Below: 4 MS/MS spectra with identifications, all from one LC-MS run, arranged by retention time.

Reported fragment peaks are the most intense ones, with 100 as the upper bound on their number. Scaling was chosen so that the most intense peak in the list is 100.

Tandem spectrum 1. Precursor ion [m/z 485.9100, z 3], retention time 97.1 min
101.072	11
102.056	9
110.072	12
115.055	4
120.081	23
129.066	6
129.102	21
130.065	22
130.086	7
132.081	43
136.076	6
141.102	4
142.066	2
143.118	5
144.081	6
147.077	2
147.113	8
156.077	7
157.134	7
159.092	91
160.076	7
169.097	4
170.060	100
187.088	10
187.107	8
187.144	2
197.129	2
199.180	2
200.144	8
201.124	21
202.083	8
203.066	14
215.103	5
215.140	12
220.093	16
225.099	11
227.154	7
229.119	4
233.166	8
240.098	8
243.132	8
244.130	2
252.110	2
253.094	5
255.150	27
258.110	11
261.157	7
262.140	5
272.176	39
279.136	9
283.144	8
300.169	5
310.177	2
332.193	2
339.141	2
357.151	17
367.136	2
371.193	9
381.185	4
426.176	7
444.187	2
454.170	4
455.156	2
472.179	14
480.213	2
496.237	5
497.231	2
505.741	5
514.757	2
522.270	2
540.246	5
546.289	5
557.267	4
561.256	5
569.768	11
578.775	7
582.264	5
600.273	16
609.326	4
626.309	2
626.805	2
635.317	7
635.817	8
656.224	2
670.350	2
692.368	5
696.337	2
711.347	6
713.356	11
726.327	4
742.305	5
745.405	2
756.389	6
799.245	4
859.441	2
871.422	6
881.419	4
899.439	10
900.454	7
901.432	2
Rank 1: WIEQWIKDHNS - highly likely
Peak labels: 101.072 -> imm. Q | 102.056 -> imm. E | 110.072 -> imm. H | 159.092 -> imm. W | 202.083 -> y2-H2O | 203.066 -> y2-NH3 | 220.093 -> y2 | 272.176 -> a2 | 300.169 -> b2 | 339.141 -> y3-H2O | 357.151 -> y3 | 367.136 -> int. DHN | 371.193 -> int. IEQ | 381.185 -> int. KDH | 426.176 -> int. EQW-H2O | 444.187 -> int. EQW | 454.170 -> y4-H2O | 455.156 -> y4-NH3 | 472.179 -> y4 | 505.741 -> y8-NH3(2+) | 540.246 -> b4-NH3 | 557.267 -> b4 | 569.768 -> y9-H2O(2+) | 578.775 -> y9(2+) | 582.264 -> y5-H2O | 600.273 -> y5 | 626.309 -> y10-H2O(2+) | 626.805 -> y10-NH3(2+) | 635.317 -> y10(2+) | 635.817 -> y10(2+)+i | 696.337 -> y6-NH3 | 713.356 -> y6 | 726.327 -> b5-NH3 | 881.419 -> y7-H2O | 899.439 -> y7

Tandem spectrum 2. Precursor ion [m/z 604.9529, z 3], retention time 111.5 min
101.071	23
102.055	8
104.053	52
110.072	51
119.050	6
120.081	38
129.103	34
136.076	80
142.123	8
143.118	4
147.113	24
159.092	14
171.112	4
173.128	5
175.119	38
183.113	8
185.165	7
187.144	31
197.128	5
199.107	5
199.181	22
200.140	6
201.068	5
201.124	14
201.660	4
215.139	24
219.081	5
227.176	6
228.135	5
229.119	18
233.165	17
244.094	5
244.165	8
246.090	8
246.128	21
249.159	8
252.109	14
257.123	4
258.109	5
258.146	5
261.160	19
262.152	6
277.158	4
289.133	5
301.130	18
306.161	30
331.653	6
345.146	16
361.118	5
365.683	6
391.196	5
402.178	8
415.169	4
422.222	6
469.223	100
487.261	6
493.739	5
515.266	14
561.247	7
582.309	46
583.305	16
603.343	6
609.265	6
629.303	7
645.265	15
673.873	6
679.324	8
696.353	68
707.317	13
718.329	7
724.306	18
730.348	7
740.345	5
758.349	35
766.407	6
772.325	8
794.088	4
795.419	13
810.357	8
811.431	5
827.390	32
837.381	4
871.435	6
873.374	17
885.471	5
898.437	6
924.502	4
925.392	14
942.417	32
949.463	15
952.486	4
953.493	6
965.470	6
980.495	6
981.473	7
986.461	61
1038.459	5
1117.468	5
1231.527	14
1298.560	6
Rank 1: ITYHNELDMNLYMR - almost certain
Peak labels: 102.055 -> imm. E | 104.053 -> imm. M | 110.072 -> imm. H | 136.076 -> imm. Y | 175.119 -> y1 | 187.144 -> a2 | 197.128 -> b2-H2O | 200.140 -> int. NL-CO | 201.124 -> int. LD-CO | 215.139 -> b2 | 228.135 -> int. NL | 229.119 -> int. LD | 244.094 -> int. NE | 246.090 -> int. MN | 252.109 -> int. HN | 289.133 -> y2-NH3 | 301.130 -> int. YH | 306.161 -> y2 | 361.118 -> int. DMN | 391.196 -> int. NLY | 402.178 -> int. TYH | 469.223 -> y3 | 493.739 -> b8(2+) | 515.266 -> b4 | 582.309 -> y4 | 629.303 -> b5 | 679.324 -> y5-NH3 | 696.353 -> y5 | 718.329 -> y11(2+) | 740.345 -> b6-H2O | 758.349 -> b6 | 810.357 -> y6-NH3 | 827.390 -> y6 | 871.435 -> b7 | 925.392 -> y7-NH3 | 942.417 -> y7 | 986.461 -> b8

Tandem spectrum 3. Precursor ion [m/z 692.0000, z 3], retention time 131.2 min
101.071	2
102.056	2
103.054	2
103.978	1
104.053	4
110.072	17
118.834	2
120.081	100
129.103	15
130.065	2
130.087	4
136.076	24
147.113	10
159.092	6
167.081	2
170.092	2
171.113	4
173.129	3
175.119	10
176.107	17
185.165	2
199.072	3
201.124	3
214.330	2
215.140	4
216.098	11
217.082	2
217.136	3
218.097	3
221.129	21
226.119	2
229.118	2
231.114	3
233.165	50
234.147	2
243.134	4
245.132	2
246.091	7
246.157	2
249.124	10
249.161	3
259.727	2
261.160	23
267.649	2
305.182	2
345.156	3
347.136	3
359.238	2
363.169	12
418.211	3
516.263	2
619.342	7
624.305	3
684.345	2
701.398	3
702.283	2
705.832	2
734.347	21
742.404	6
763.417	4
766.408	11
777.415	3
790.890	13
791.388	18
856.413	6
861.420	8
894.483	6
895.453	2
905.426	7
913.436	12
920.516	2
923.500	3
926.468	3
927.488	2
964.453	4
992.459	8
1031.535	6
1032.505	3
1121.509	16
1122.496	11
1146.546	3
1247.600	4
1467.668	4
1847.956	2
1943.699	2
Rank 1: FTNMLGYTDHQFTELTR - highly likely
Peak labels: 101.071 -> imm. Q | 102.056 -> imm. E | 104.053 -> imm. M | 110.072 -> imm. H | 120.081 -> imm. F | 136.076 -> imm. Y | 171.113 -> int. LG | 175.119 -> y1 | 199.072 -> int. TD-H2O | 215.140 -> int. LT | 216.098 -> int. TN | 217.082 -> int. TD | 217.136 -> int. ML-CO | 218.097 -> int. NM-CO | 221.129 -> a2 | 231.114 -> b2-H2O | 243.134 -> int. EL | 245.132 -> int. ML | 246.091 -> int. NM | 249.124 -> b2 | 345.156 -> b3-H2O | 347.136 -> int. TNM | 363.169 -> b3 | 516.263 -> y8(2+) | 619.342 -> y5 | 624.305 -> y10(2+) | 705.832 -> y11(2+) | 734.347 -> y12(2+) | 766.408 -> y6 | 790.890 -> y13(2+) | 791.388 -> y13(2+)+i | 856.413 -> y14(2+) | 894.483 -> y7 | 913.436 -> y15(2+) | 1031.535 -> y8 | 1146.546 -> y9 | 1247.600 -> y10 | 1467.668 -> y12

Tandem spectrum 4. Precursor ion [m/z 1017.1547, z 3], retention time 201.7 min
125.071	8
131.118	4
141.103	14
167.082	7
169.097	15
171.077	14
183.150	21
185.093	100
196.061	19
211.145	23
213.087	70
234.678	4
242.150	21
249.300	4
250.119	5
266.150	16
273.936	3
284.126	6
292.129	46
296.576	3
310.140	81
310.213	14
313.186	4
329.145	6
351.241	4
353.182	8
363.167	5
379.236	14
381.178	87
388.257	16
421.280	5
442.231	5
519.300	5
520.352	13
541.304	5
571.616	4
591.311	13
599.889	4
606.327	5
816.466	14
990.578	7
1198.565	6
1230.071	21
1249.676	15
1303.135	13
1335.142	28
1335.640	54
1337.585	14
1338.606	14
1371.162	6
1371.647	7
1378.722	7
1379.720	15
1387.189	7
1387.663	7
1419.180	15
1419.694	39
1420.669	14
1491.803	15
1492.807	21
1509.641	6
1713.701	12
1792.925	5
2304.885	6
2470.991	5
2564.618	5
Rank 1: DPPAPLPLVIWHGM(ox)GDSC(cam)C(cam)NPLSMGAIK - highly likely
Peak labels: 141.103 -> int. PA-CO | 169.097 -> int. PA | 183.150 -> int. PL-CO | 185.093 -> a2 | 211.145 -> int. PL | 213.087 -> b2 | 242.150 -> int. GAI | 266.150 -> int. PPA | 292.129 -> b3-H2O | 310.140 -> b3 | 310.213 -> int. PLV | 353.182 -> a4 | 363.167 -> b4-H2O | 379.236 -> int. PAPL | 381.178 -> b4 | 388.257 -> y4 | 421.280 -> int. PLPL | 519.300 -> y5 | 520.352 -> int. PLPLV | 591.311 -> b6 | 606.327 -> y6 | 816.466 -> y8 | 1230.071 -> y22(2+) | 1303.135 -> y24-CH4SO(2+) | 1335.142 -> y24(2+) | 1335.640 -> y24(2+)+i | 1337.585 -> y12 | 1387.189 -> y26-CH4SO(2+) | 1419.180 -> y26(2+) | 1419.694 -> y26(2+)+i | 1509.641 -> y14 | 1713.701 -> y16

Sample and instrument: Sample origin: Homo sapiens. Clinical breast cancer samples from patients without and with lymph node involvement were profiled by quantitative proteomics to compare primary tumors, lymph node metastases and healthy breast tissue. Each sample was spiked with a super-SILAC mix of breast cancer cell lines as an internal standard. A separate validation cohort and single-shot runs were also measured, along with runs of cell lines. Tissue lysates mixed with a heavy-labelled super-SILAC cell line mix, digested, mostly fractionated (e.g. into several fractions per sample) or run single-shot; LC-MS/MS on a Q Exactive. Conditions of this sample: strain: MCF7; material: cell line. Which fragmentation method? HCD.